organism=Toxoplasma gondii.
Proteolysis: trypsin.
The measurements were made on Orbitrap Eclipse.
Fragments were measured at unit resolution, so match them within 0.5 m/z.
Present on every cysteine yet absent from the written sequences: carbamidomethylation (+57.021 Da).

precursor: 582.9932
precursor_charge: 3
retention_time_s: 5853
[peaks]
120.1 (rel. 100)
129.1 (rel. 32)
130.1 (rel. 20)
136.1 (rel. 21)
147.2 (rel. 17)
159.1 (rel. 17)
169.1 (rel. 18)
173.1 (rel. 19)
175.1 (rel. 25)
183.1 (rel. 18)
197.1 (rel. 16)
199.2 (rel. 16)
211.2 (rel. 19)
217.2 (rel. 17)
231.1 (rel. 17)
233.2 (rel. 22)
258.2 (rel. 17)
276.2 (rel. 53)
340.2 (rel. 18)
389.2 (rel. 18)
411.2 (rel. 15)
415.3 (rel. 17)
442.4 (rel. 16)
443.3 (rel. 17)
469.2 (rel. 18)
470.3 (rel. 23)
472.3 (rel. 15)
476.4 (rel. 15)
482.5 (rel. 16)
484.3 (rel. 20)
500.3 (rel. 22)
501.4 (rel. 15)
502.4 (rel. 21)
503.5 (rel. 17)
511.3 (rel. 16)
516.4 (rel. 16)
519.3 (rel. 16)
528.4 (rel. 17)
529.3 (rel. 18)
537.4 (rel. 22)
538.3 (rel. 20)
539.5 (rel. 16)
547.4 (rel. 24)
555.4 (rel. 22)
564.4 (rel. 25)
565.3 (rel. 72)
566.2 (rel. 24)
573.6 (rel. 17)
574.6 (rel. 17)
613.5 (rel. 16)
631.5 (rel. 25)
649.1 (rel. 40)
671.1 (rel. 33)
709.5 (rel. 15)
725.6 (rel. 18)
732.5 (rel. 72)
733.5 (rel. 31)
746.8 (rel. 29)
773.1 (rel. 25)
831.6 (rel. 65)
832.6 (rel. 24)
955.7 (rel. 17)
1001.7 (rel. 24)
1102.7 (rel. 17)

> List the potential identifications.
#1 GAFLGAGATGIVTELIEK [very high]

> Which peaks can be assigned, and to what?
120.1 [F immonium], 732.5 [y_6+], 831.6 [y_7+], 276.2 [y_2+ or b_3+], 671.1 [b_15-H2O++ or y_14-H2O++], 129.1 [b_2+], 733.5 [y_6+ isotope], 631.5 [y_5+], 832.6 [y_7+ isotope], 1001.7 [y_9+], 502.4 [y_4+], 389.2 [y_3+ or b_4+], 258.2 [b_3-H2O+ or y_2-H2O+], 147.2 [y_1+], 1102.7 [y_10+], 613.5 [y_5-H2O+]

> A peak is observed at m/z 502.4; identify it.
It is y_4+ at m/z 502.4: the last 4 residues (LIEK), charge 1+.

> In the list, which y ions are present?
y1, y4, y5, y6, y7, y9 and y10.